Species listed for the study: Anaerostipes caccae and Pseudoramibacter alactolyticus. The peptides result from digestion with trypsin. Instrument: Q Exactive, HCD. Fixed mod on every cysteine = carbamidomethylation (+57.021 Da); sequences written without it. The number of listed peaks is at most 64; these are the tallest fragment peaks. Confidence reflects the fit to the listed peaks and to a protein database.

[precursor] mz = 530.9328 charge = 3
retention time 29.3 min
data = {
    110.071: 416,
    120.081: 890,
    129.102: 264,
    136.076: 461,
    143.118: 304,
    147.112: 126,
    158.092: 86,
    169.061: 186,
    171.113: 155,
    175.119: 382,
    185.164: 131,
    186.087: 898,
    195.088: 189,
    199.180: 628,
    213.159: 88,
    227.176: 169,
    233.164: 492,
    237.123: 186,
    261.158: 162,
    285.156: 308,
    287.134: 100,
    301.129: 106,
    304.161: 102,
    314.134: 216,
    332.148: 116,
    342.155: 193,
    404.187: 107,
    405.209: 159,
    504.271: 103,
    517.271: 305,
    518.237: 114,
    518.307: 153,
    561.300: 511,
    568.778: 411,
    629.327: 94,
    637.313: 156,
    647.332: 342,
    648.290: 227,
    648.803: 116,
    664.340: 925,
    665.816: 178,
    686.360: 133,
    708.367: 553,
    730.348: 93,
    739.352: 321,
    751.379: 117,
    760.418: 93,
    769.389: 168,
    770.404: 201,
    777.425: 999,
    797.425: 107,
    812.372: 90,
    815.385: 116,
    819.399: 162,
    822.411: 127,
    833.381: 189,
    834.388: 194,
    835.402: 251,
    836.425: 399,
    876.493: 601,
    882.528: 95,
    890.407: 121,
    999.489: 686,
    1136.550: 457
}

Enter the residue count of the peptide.
A total of 13 residues.

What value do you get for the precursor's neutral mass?
1589.777 Da, obtained as 3 × (m/z − 1.00728).

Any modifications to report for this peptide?
No, none.

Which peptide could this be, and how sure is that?
LFGHHYQFGSIRE - secure, 99%

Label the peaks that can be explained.
y2: 304.161
y5: 561.300
y6: 708.367
y7: 836.425
y8: 999.489
y9: 1136.550
y9++: 568.778
y10++: 637.313
y11++: 665.816
y12++: 739.352
b2: 261.158
y2-NH3: 287.134
y7-NH3: 819.399
y12-H2O++: 730.348
a2: 233.164
int GHH: 332.148
int FGH: 342.155
H immonium: 110.071
F immonium: 120.081
Y immonium: 136.076

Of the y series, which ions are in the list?
y2, y5, y6, y7, y8, y9, y10, y11 and y12.